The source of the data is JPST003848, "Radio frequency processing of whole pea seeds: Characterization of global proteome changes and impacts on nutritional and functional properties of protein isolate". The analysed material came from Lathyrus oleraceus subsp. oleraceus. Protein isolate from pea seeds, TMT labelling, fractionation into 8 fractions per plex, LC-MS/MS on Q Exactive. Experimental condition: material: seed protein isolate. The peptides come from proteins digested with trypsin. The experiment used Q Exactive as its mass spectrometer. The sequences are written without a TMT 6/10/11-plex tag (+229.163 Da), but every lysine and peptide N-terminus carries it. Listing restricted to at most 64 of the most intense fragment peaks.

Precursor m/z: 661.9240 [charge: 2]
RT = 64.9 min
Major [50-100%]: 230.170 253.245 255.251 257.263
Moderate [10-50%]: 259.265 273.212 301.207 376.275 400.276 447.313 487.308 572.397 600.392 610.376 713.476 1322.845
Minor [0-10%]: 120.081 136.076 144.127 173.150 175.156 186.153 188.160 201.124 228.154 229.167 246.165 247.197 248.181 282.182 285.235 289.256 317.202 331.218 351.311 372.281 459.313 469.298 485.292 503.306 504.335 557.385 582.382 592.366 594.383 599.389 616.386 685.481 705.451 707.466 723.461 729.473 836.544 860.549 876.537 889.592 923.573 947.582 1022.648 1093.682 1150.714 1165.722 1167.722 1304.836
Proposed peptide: LGSLLFSK (75%); alternatively anything else (25%)
Neutral mass: 1321.833 Da
Fragment matches: 120.081 = imm. F; 230.170 = whole tag; 372.281 = a2; 376.275 = y1; 400.276 = b2; 459.313 = a3; 469.298 = b3-H2O; 487.308 = b3; 572.397 = a4; 582.382 = b4-H2O; 592.366 = y3-H2O; 600.392 = b4; 610.376 = y3; 685.481 = a5; 705.451 = y4-H2O; 713.476 = b5; 723.461 = y4; 836.544 = y5; 860.549 = b6; 923.573 = y6; 947.582 = b7; 1322.845 = precursor